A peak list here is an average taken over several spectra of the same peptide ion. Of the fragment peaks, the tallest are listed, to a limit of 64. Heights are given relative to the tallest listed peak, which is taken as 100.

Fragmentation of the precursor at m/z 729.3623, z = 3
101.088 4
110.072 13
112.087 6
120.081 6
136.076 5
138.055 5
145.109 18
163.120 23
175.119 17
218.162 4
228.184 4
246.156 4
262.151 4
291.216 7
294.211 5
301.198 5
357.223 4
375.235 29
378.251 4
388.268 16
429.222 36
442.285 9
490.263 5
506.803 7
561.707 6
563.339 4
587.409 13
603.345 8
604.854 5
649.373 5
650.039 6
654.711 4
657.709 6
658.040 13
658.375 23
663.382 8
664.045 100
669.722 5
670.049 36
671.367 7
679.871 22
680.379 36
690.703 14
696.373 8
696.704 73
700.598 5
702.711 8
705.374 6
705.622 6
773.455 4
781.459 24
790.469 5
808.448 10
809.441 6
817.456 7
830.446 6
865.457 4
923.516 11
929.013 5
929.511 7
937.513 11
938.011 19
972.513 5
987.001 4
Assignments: 110.072 is immonium H; 112.087 is immonium R-NH3; 145.109 is cleaved tag; 175.119 is y_1; 218.162 is a_1; 246.156 is b_1; 262.151 is y_2; 357.223 is y_3-H2O; 375.235 is y_3; 429.222 is b_3-H3PO4; 490.263 is y_4; 506.803 is y_7++; 603.345 is y_5; 696.704 is p-H3PO4+++; 781.459 is y_12-H3PO4++; 830.446 is y_12++
Potential peptides:
#1 (+144.10)-TNS(+79.97)PRNS(+79.97)IHK(+144.10)LDISR	98%
Monoisotopic mass: 2185.0650 Da | Intensity explained: 32% | Source protein: Rho GTPase-activating protein 24 (Arhgap24, Q8C4V1) | Residues: 399-413 | Taxon: Mus musculus | Stretches of unproven order: N2-S3, P4-I8, H9-K10

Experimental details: The sample material stems from Mus musculus. Fragment ions were generated by HCD.